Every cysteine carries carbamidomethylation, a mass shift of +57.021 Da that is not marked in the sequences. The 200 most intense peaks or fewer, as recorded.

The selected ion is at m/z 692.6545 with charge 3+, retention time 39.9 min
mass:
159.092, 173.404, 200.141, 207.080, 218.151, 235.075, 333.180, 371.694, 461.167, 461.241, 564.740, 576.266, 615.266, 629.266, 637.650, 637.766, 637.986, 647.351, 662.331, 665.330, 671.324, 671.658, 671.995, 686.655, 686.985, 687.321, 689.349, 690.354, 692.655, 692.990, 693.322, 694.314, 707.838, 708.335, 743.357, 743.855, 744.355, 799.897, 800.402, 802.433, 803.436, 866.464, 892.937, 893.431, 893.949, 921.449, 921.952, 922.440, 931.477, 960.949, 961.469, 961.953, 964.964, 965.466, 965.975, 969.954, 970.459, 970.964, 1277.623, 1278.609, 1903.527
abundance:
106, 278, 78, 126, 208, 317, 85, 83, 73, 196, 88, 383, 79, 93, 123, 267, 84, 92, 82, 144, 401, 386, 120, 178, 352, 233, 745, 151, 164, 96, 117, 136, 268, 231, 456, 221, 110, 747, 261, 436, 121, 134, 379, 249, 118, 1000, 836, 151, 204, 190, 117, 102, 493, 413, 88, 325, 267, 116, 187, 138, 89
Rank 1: M(ox)SGWLAHW(diox)QELLDQDAK
P(correct): 85%
Mods: oxidation on M1 and dioxidation on W8 | Theoretical neutral mass: 2074.9418 Da | Mass error: -0.1 ppm | Backbone bonds with an ion: 13 of 16 | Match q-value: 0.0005 | From protein: Citrate synthase (aarA, A0A0D8FWD8) | Protein positions: 384-400 | Organism: Ferrimicrobium acidiphilum | Observed mass: 2074.942 Da | Order not fixed by the main ion series: H7-Q9, A16-K17
Annotation:
159.092 Imm-W
200.141 y2-H2O
207.080 a2
218.151 y2
235.075 b2
333.180 y3
461.241 y4
564.740 b9-NH3 2+
576.266 y5
637.766 b10 2+
671.324 p-CH4SO 3+
671.658 p-CH4SO 3+ isotope
671.995 p-CH4SO 3+ 2nd isotope
686.655 p-H2O 3+
686.985 p-NH3 3+
687.321 p-NH3 3+ isotope
689.349 y6
690.354 y6 isotope
692.655 p 3+
692.990 p 3+ isotope
693.322 p 3+ 2nd isotope
694.314 b11 2+
707.838 y11 2+
708.335 y11 2+ isotope
743.357 y12 2+
743.855 y12 2+ isotope
744.355 y12 2+ 2nd isotope
799.897 y13 2+
800.402 y13 2+ isotope
802.433 y7
803.436 y7 isotope
892.937 y14 2+
893.431 y14 2+ isotope
921.449 y15 2+
921.952 y15 2+ isotope
931.477 y8
964.964 y16 2+
965.466 y16 2+ isotope
965.975 y16 2+ 2nd isotope

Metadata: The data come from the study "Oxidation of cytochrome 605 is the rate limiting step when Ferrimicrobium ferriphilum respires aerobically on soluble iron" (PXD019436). The sample derives from Ferrimicrobium acidiphilum DSM 19497. enzyme=trypsin. Spectra were acquired by HCD fragmentation; the instrument was Orbitrap Fusion.